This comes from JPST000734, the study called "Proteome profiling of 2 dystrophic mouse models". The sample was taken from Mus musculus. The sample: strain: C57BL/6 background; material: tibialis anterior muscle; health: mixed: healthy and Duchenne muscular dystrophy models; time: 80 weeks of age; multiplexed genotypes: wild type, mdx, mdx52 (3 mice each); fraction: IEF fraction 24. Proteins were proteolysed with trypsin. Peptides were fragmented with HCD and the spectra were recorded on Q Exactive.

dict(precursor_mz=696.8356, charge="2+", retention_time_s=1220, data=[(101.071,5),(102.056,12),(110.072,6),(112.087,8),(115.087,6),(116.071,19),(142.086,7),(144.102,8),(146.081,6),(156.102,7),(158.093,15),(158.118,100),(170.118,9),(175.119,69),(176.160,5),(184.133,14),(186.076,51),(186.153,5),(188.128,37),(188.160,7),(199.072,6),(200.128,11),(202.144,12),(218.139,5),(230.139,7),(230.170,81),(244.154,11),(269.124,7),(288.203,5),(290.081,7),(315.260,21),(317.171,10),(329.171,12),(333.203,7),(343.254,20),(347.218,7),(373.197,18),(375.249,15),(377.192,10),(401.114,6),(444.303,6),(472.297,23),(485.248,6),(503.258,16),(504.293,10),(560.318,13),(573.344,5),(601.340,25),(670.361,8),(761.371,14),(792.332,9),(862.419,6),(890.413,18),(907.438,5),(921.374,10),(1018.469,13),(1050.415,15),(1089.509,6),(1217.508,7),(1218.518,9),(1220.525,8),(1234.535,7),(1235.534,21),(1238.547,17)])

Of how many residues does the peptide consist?
9 residues.

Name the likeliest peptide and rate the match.
1) [TMT6plex]-IEEC[Carbamidomethyl]EQAER	99%

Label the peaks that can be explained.
230.170 → whole tag
175.119 → y1
601.340 → b3
472.297 → b2
315.260 → a1
343.254 → b1
890.413 → b5
503.258 → y4
158.093 → y1-17
1050.415 → y8
761.371 → b4
1018.469 → b6
102.056 → immonium E
921.374 → y7
792.332 → y6
112.087 → immonium R-17
485.248 → y4-18
444.303 → a2
862.419 → a5
1089.509 → b7
101.071 → immonium Q
573.344 → a3

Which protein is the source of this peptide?
ERO1-like protein alpha (Ero1a, Q8R180), residues 127 to 135.

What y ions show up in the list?
y1, y4, y6, y7 and y8.

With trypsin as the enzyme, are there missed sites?
None were missed.